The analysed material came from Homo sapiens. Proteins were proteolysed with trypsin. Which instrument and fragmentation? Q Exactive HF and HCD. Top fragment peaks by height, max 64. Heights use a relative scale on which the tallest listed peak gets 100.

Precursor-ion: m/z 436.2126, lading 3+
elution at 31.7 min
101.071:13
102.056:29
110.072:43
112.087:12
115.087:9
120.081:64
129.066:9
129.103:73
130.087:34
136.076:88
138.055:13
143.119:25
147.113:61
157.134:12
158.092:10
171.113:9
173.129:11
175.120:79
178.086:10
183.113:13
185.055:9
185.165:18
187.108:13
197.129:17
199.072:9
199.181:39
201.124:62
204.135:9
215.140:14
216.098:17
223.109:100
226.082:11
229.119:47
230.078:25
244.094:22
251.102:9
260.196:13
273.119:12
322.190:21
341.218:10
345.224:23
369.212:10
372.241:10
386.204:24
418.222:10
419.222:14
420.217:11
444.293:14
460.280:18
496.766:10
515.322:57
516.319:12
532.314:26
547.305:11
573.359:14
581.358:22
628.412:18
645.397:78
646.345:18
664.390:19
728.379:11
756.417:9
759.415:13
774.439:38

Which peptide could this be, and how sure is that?
SYDNVM[Oxidation]HVGLR, almost certain, 99%

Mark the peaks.
110.072 [immonium H], 112.087 [immonium R-17], 136.076 [immonium Y], 158.092 [y1-17], 175.120 [y1], 223.109 [a2], 251.102 [b2], 345.224 [y3], 444.293 [y4], 581.358 [y5], 664.390 [y6-64], 728.379 [y6]

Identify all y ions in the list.
y1, y3, y4, y5 and y6.

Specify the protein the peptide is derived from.
Mitogen-activated protein kinase kinase kinase 4 (MAP3K4, Q9Y6R4), residues 1327 to 1337.

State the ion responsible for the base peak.
That peak, m/z 223.109, is a2: the first 2 residues (SY), charge 1+, minus CO.